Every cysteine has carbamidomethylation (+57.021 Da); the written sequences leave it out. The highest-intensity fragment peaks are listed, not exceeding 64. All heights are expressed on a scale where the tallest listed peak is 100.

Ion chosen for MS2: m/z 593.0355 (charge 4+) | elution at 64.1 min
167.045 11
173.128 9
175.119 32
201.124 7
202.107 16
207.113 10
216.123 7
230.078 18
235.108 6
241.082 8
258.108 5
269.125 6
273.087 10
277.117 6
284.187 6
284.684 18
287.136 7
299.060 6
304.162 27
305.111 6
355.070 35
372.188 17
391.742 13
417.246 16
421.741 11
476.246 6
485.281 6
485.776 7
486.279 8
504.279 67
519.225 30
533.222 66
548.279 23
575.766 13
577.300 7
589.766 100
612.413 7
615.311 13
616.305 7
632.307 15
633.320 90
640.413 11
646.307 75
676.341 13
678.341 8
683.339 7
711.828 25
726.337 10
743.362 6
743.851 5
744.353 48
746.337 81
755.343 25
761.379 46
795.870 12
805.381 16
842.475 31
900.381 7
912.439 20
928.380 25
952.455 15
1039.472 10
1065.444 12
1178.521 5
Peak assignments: int(SL-CO) 173.13, y1 175.12, int(SL) 201.12, int(QE) 258.11, y2-NH3 287.14, y2 304.16, y6-H2O^2 372.19, y3 417.25, y4 504.28, b8^2 533.22, b9^2 589.77, y5-H2O 615.31, y5 633.32, b10^2 646.31, b11^2 711.83, y6-H2O 743.36, y6-NH3 744.35, b12-H2O^2 746.34, b12^2 755.34, y6 761.38, b13-H2O^2 795.87, a7 900.38, b7 928.38, y16-NH3^2 952.46, b8 1065.44, b9 1178.52
Shortlist:
* YERDSNYHLLMSVQESLER 99%
Mods: none
Calculated mass: 2368.1118 Da
Backbone bonds with an ion: 12 of 18
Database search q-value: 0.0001
Protein match: Glutamate dehydrogenase 1, mitochondrial (Glud1, P26443)
Residues: 458-476
Species: Mus musculus
Neutral mass: 2368.113 Da
Order not fixed by the main ion series: Y1-Y7

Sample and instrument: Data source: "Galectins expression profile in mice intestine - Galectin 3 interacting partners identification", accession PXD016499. The sample originates from Mus musculus. Conditions of this sample: strain: C57BL/6; material: jejunum enterocytes. Digestion: trypsin. Fragmented using HCD.